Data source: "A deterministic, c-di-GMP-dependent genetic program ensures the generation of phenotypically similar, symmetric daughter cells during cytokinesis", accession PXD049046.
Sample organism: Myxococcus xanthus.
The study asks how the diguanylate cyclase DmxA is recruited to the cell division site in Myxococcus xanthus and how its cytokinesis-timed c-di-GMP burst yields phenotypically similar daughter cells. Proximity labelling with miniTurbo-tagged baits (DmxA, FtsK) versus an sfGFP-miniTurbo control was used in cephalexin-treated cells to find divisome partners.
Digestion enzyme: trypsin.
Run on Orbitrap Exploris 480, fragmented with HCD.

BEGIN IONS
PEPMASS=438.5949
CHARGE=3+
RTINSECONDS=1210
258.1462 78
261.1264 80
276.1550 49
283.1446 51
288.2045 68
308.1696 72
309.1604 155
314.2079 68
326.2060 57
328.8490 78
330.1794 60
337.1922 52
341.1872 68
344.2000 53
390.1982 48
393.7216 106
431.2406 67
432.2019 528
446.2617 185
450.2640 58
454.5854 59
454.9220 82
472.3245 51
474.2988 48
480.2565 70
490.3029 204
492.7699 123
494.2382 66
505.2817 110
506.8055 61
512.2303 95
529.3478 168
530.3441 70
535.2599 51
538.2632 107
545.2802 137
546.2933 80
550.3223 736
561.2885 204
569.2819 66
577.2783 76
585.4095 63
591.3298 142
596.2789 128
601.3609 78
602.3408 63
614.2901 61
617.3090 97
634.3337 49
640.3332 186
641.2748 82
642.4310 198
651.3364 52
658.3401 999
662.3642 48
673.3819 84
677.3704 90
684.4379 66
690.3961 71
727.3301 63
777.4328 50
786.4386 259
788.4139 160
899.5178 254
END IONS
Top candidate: TLSIIKPDGLEK 99%
PTMs: none; Theoretical neutral mass: 1312.7602 Da; Share of listed intensity explained: 41%; Cleavages seen: 8 of 11; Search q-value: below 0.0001; Protein's organism: Myxococcus xanthus; Precursor neutral mass: 1312.763 Da; Residues the ladder does not order: T1-L2, G9-L10, E11-K12
Assignments: y2-H2O 258.1462, y2 276.1550, int LSI 314.2079, y7(2+) 393.7216, y4 446.2617, y8(2+) 450.2640, y9(2+) 506.8055, y10(2+) 550.3223, y5 561.2885, y6-H2O 640.3332, y6 658.3401, y7 786.4386, y8 899.5178